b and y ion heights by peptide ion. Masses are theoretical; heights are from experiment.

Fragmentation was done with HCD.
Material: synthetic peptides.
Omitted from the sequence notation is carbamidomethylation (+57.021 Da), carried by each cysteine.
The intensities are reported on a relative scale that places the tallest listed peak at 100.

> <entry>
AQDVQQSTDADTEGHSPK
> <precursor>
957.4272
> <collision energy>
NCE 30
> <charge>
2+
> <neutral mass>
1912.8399
M/Z, I, Annotation
200.103, 36, b2
244.166, 33, y2
315.130, 100, b3
331.198, 28, y3
414.198, 51, b4
525.278, 9, y5
542.257, 21, b5
670.315, 9, b6
750.832, 7, y14++
755.368, 20, y7
857.879, 28, y16++
858.395, 26, b8
870.395, 19, y8
941.432, 35, y9
1056.459, 22, y10
1157.507, 41, y11
1244.539, 85, y12
1372.598, 36, y13
1500.656, 21, y14
1583.657, 7, b15

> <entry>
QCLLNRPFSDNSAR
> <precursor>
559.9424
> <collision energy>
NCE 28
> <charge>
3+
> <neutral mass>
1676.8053
M/Z, I, Annotation
175.119, 6, y1
289.096, 8, b2
333.188, 2, y3
402.181, 2, b3
447.231, 11, y4
525.260, 18, y9++
562.258, 4, y5
582.281, 100, y10++
638.823, 94, y11++
649.290, 7, y6
695.365, 83, y12++
775.381, 17, y13++
796.358, 2, y7
893.411, 10, y8

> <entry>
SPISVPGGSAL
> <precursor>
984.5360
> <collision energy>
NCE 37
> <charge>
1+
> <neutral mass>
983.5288
M/Z, I, Annotation
132.102, 3, y1
185.092, 33, b2
203.139, 11, y2
298.176, 38, b3
347.193, 3, y4
385.208, 37, b4
404.214, 4, y5
484.277, 4, b5
501.267, 100, y6
600.335, 4, y7

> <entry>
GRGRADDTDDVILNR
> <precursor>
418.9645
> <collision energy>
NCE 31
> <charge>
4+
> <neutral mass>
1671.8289
M/Z, I, Annotation
175.119, 7, y1
258.169, 2, y4++
289.162, 8, y2
307.162, 5, b6++
364.675, 9, b7++
402.246, 36, y3
415.199, 2, b8++
472.713, 14, b9++
515.330, 19, y4
530.226, 100, b10++
579.760, 14, b11++
636.302, 1, b12++

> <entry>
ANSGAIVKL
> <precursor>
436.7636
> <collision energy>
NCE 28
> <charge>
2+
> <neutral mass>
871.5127
M/Z, I, Annotation
132.102, 17, y1
186.087, 80, b2
260.197, 100, y2
272.197, 1, y5++
273.119, 14, b3
330.141, 7, b4
344.224, 3, y7++
359.265, 47, y3
371.216, 2, b8++
401.178, 5, b5
401.245, 4, y8++
472.349, 31, y4
514.262, 4, b6
543.386, 23, y5
600.408, 34, y6
613.330, 2, b7
687.440, 78, y7
801.483, 10, y8

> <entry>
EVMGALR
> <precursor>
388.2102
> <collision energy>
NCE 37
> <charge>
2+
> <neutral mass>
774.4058
M/Z, I, Annotation
175.119, 44, y1
229.118, 5, b2
288.203, 11, y2
359.240, 10, y3
416.262, 100, y4
547.302, 63, y5
646.370, 2, y6

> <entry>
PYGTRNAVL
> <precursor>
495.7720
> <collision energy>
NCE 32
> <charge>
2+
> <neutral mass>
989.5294
M/Z, I, Annotation
132.102, 15, y1
231.170, 3, y2
261.123, 11, b2
318.145, 2, b3
345.172, 6, b6++
380.690, 43, b7++
430.225, 8, b8++
572.352, 3, y5
575.294, 2, b5
673.399, 4, y6
689.337, 5, b6
730.421, 100, y7
760.374, 32, b7
859.442, 14, b8
893.484, 99, y8

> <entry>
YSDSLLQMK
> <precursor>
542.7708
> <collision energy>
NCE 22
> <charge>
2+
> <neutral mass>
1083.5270
M/Z, I, Annotation
147.113, 16, y1
251.103, 47, b2
278.153, 12, y2
366.130, 6, b3
406.212, 16, y3
519.296, 31, y4
632.380, 9, y5
679.330, 6, b6
719.412, 22, y6
834.439, 100, y7
921.471, 53, y8

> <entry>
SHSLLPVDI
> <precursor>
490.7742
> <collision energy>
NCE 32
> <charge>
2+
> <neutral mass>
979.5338
M/Z, I, Annotation
132.102, 43, y1
225.098, 27, b2
247.129, 56, y2
312.130, 11, b3
318.179, 11, b6++
425.214, 50, b4
443.250, 12, y4
538.298, 100, b5
635.351, 6, b6
734.420, 7, b7
849.446, 8, b8

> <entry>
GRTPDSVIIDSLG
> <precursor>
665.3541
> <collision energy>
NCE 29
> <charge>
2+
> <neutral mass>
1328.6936
M/Z, I, Annotation
189.123, 23, y2
276.155, 7, y3
315.178, 2, b3
357.182, 11, b7++
391.182, 5, y4
412.230, 1, b4
413.725, 46, b8++
470.267, 25, b9++
504.266, 5, y5
527.257, 7, b5
527.780, 14, b10++
571.296, 23, b11++
614.289, 4, b6
617.350, 1, y6
627.838, 2, b12++
713.358, 59, b7
826.442, 100, b8
939.526, 33, b9
1054.553, 27, b10
1141.585, 41, b11

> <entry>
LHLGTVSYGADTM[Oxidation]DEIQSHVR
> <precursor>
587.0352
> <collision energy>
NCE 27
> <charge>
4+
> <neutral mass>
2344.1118
M/Z, I, Annotation
175.119, 7, y1
251.150, 8, b2
274.187, 3, y2
354.706, 7, b7++
364.234, 3, b3
411.196, 5, y10+++
411.246, 2, y3
464.748, 7, b9++
498.278, 15, y4
522.303, 10, b5
546.579, 11, y14+++
565.767, 15, y9++
616.290, 20, y10++
621.372, 18, b6
626.337, 16, y5
673.804, 36, y11++
708.404, 31, b7
737.833, 100, y13++
819.365, 21, y14++
862.881, 10, y15++
868.464, 7, y7
928.489, 8, b9
983.490, 8, y8

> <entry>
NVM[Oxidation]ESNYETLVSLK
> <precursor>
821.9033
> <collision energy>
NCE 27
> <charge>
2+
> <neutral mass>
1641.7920
M/Z, I, Annotation
147.113, 18, y1
214.119, 49, b2
260.197, 14, y2
347.229, 100, y3
361.154, 52, b3
446.297, 33, y4
490.197, 17, b4
559.381, 15, y5
577.229, 9, b5
660.429, 26, y6
691.272, 4, b6
715.348, 61, y12++
764.882, 9, y13++
789.472, 31, y7
854.335, 7, b7
952.535, 31, y8
983.378, 3, b8
1066.578, 30, y9
1084.425, 4, b9
1153.610, 66, y10
1197.509, 3, b10
1282.652, 60, y11
1296.578, 3, b11
1429.688, 51, y12

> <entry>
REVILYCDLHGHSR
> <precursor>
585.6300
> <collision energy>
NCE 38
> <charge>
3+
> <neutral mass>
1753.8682
M/Z, I, Annotation
175.119, 21, y1
262.151, 10, y2
286.151, 5, b2
297.149, 50, y5++
353.691, 11, y6++
385.219, 17, b3
387.729, 1, b6++
399.210, 19, y3
411.204, 1, y7++
456.231, 100, y4
491.220, 4, y8++
498.303, 46, b4
572.751, 2, y9++
593.290, 58, y5
611.388, 68, b5
650.329, 1, b10++
685.835, 1, y11++
706.374, 23, y6
774.451, 23, b6
821.401, 19, y7
934.482, 3, b7
981.432, 14, y8
1049.508, 90, b8
1144.495, 7, y9
1162.593, 12, b9
1257.579, 2, y10

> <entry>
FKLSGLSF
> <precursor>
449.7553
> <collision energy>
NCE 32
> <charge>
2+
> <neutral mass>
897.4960
M/Z, I, Annotation
166.086, 100, y1
253.118, 49, y2
276.171, 12, b2
389.255, 5, b3
533.308, 8, b5
646.392, 14, b6
733.424, 9, b7
751.435, 3, y7